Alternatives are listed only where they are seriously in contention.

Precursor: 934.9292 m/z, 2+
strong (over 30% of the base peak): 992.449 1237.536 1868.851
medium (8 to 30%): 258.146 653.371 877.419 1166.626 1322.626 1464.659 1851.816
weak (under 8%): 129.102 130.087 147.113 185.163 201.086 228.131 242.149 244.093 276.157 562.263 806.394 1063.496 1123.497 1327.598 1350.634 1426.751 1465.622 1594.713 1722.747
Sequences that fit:
  RFEEMLADMNLNEEK | high
Chemical formula: C78H125N21O28S2 | Precursor mass error: -0.3 ppm | Explained intensity: 77% | Bonds covered: 10 of 14 | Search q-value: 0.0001 | Precursor neutral mass: 1867.844 Da | Order not fixed by the main ion series: R1-E4, M5-L6
Peak identities: y1-18 = 129.10 | y1-17 = 130.09 | y1 = 147.11 | internal-NE = 244.09 | y2-18 = 258.15 | y2 = 276.16 | b4 = 562.26 | b6 = 806.39 | b7 = 877.42 | b8 = 992.45 | b9 = 1123.50 | b10 = 1237.54 | a11 = 1322.63 | b11 = 1350.63 | b12 = 1464.66 | b14 = 1722.75 | precursor = 1868.85

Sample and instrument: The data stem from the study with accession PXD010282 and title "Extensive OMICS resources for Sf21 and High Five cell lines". The study covers Spodoptera frugiperda and Trichoplusia ni. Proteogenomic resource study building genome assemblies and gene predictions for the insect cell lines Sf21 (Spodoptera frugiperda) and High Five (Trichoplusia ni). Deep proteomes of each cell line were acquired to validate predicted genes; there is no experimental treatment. Experimental condition: strain: High Five; material: cells; extract: tryptic peptides, high pH reversed-phase prefractionated; method: MaxQuant Andromeda peak list, HCD FTMS. The peptides come from proteins digested with trypsin. Fragments with a clear isotope pattern were recalculated as singly charged ions.